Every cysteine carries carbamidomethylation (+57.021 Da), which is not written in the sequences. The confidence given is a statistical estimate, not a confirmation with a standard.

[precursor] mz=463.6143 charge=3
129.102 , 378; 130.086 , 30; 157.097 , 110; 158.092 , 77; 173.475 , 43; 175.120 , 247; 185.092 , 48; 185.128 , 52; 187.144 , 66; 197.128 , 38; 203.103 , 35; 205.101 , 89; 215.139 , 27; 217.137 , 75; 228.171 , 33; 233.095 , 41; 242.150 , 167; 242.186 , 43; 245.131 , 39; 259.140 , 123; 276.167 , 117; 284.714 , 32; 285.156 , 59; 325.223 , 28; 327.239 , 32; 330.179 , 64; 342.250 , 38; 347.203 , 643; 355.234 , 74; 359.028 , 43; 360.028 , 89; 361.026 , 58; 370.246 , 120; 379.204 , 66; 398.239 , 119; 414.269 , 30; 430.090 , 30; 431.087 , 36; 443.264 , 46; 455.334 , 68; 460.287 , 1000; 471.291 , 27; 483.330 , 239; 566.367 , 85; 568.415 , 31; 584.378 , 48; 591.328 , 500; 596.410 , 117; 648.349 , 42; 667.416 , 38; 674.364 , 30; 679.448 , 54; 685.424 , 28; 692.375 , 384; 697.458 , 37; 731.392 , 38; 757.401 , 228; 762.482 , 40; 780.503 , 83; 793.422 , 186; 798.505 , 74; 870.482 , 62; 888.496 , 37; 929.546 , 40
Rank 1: LKGAILTTMLATR - near certain
Mass error: -0.7 ppm; Explained intensity: 74%; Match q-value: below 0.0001; Measured neutral mass: 1387.821 Da; Order taken from the database: L1-K2, G3-A4
Peak labels: 460.287: y4; 347.203: y3; 591.328: y5; 692.375: y6; 175.120: y1; 483.330: b5; 793.422: y7; 242.150: int GAI; 259.140: y2-NH3; 370.246: b4; 276.167: y2; 596.410: b6; 205.101: int TM-CO; 780.503: b8-H2O; 158.092: y1-NH3; 217.137: int ML-CO; 355.234: int GAIL; 798.505: b8; 455.334: a5; 187.144: int LT-CO; 330.179: y3-NH3; 679.448: b7-H2O; 185.128: int AI; 185.092: int TT-H2O; 443.264: y4-NH3; 242.186: b2; 233.095: int TM; 929.546: b9; 245.131: int ML; 197.128: int LT-H2O; 342.250: a4; 697.458: b7; 888.496: y8-H2O; 203.103: int TT; 568.415: a6; 674.364: y6-H2O; 215.139: int LT

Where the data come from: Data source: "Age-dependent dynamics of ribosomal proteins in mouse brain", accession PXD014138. Taxonomy: Mus musculus. The sample: strain: CD-1 IGS. The digestion used trypsin. Acquired on Orbitrap Fusion.